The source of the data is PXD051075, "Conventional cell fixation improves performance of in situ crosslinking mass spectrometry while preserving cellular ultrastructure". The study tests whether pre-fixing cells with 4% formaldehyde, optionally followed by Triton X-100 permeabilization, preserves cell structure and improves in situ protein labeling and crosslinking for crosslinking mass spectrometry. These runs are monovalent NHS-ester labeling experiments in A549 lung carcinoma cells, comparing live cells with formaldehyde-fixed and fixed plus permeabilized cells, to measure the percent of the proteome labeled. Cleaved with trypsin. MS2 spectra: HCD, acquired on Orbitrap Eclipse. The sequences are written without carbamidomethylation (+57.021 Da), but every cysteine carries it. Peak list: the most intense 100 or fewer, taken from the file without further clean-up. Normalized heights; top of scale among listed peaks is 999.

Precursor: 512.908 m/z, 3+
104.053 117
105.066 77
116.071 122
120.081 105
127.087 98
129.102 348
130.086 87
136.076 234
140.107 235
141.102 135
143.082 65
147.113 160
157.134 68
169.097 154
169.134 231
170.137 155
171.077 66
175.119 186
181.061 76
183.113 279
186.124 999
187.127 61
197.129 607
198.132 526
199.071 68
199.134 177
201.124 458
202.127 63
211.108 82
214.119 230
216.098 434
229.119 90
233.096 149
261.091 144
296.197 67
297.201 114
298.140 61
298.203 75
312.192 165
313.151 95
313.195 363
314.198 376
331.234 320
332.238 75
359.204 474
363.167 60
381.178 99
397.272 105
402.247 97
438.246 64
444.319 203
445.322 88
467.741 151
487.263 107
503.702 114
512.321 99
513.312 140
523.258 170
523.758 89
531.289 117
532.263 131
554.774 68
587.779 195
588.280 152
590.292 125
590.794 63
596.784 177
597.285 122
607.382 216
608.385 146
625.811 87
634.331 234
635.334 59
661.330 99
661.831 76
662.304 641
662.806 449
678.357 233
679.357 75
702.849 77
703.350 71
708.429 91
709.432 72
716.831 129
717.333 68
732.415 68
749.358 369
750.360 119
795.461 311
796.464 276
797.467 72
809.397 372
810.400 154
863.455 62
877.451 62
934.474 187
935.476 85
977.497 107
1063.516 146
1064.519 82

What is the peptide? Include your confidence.
NVMEEGKDFQPSR, probability 0.99

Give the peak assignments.
* 104.053 = imm. M
* 120.081 = imm. F
* 175.119 = y1+
* 186.124 = a2+
* 187.127 = a2+ 13C
* 214.119 = b2+
* 313.151 = internal-QPS
* 359.204 = y3+
* 467.741 = y8++
* 487.263 = y4+
* 523.258 = y9-H2O++
* 523.758 = y9-H2O++ 13C
* 532.263 = y9++
* 587.779 = y10-H2O++
* 588.280 = y10-H2O++ 13C
* 596.784 = y10++
* 597.285 = y10++ 13C
* 634.331 = y5+
* 635.334 = y5+ 13C
* 662.304 = y11++
* 662.806 = y11++ 13C
* 749.358 = y6+
* 750.360 = y6+ 13C
* 877.451 = y7+
* 934.474 = y8+
* 935.476 = y8+ 13C
* 1063.516 = y9+
* 1064.519 = y9+ 13C